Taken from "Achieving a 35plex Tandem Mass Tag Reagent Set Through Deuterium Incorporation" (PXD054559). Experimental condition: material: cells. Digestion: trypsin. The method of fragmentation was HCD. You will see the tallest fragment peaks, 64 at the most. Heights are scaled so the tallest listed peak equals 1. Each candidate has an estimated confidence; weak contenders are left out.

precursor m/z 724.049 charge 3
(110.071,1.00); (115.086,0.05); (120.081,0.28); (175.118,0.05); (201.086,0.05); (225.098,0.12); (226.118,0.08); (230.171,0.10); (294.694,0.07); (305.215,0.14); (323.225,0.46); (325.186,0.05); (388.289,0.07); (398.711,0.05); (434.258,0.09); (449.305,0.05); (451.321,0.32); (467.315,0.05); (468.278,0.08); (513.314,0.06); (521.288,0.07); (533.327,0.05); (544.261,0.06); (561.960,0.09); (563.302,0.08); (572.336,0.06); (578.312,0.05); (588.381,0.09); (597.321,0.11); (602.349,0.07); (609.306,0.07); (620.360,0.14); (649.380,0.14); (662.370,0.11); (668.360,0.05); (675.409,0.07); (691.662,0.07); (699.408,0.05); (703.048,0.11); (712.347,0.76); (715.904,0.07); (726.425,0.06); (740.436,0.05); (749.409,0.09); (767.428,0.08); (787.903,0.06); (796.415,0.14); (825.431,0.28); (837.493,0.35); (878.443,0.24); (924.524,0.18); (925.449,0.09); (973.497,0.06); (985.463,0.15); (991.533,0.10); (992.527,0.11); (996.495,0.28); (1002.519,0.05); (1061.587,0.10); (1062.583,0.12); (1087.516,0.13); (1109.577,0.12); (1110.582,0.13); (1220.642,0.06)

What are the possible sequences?
1. (tmtpro)-EEVSEILDEM(ox)SHK(tmtpro): 90%

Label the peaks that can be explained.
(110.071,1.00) immonium H; (115.086,0.05) unknown; (120.081,0.28) unknown; (175.118,0.05) unknown; (201.086,0.05) unknown; (225.098,0.12) unknown; (226.118,0.08) unknown; (230.171,0.10) unknown; (294.694,0.07) y2 2+; (305.215,0.14) tag ion; (323.225,0.46) unknown; (325.186,0.05) unknown; (388.289,0.07) unknown; (398.711,0.05) unknown; (434.258,0.09) b1; (449.305,0.05) unknown; (451.321,0.32) y1; (467.315,0.05) unknown; (468.278,0.08) unknown; (513.314,0.06) unknown; (521.288,0.07) unknown; (533.327,0.05) unknown; (544.261,0.06) unknown; (561.960,0.09) unknown; (563.302,0.08) b2; (572.336,0.06) unknown; (578.312,0.05) unknown; (588.381,0.09) y2; (597.321,0.11) unknown; (602.349,0.07) unknown; (609.306,0.07) unknown; (620.360,0.14) unknown; (649.380,0.14) unknown; (662.370,0.11) b3; (668.360,0.05) unknown; (675.409,0.07) y3; (691.662,0.07) unknown; (699.408,0.05) unknown; (703.048,0.11) unknown; (712.347,0.76) unknown; (715.904,0.07) unknown; (726.425,0.06) unknown; (740.436,0.05) unknown; (749.409,0.09) b4; (767.428,0.08) unknown; (787.903,0.06) unknown; (796.415,0.14) unknown; (825.431,0.28) unknown; (837.493,0.35) unknown; (878.443,0.24) b5; (924.524,0.18) unknown; (925.449,0.09) unknown; (973.497,0.06) unknown; (985.463,0.15) unknown; (991.533,0.10) b6; (992.527,0.11) unknown; (996.495,0.28) unknown; (1002.519,0.05) y6-CH4SO; (1061.587,0.10) unknown; (1062.583,0.12) unknown; (1087.516,0.13) unknown; (1109.577,0.12) unknown; (1110.582,0.13) unknown; (1220.642,0.06) unknown

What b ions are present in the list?
b1, b2, b3, b4, b5 and b6.

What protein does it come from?
Dihydroxyacetone phosphate acyltransferase (GNPAT, O15228), residues 101 to 113.